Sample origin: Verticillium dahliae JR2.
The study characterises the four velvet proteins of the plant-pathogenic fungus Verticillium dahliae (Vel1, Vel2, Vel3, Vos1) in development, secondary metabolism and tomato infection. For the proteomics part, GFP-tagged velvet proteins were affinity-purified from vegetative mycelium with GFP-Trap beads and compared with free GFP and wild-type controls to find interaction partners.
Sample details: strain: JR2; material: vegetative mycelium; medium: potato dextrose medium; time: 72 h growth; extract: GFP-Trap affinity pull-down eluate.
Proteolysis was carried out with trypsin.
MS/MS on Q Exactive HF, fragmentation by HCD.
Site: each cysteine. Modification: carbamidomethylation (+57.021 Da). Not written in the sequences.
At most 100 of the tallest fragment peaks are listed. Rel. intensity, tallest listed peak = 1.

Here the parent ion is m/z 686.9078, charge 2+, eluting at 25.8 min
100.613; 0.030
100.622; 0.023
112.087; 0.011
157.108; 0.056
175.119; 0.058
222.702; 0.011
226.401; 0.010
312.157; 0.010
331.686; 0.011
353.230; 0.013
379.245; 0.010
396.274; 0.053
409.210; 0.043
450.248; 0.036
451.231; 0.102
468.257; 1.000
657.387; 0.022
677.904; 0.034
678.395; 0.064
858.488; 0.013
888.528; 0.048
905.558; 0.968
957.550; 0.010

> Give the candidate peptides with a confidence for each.
RPVDPPPVVQLR
Chance of being right: 99%

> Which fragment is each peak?
112.087  immonium R-NH3
157.108  y1-H2O
175.119  y1
312.157  internal PVD
331.686  b6(2+)
353.230  b3
409.210  internal PVDP
450.248  b4-H2O
451.231  b4-NH3
468.257  b4
677.904  p-H2O(2+)
678.395  p-NH3(2+)
858.488  b8
888.528  y8-NH3
905.558  y8
957.550  b9

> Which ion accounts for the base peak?
That's b4 at m/z 468.257, in other words the first 4 residues (RPVD), charge 1+.

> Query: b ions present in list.
b3, b4, b6, b8 and b9.

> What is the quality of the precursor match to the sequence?
The m/z should be 686.9066 in theory, so the error is +1.7 ppm.

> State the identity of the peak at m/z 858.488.
The ion observed at m/z 858.488 is b8. It represents the first 8 residues (RPVDPPPV), charge 1+.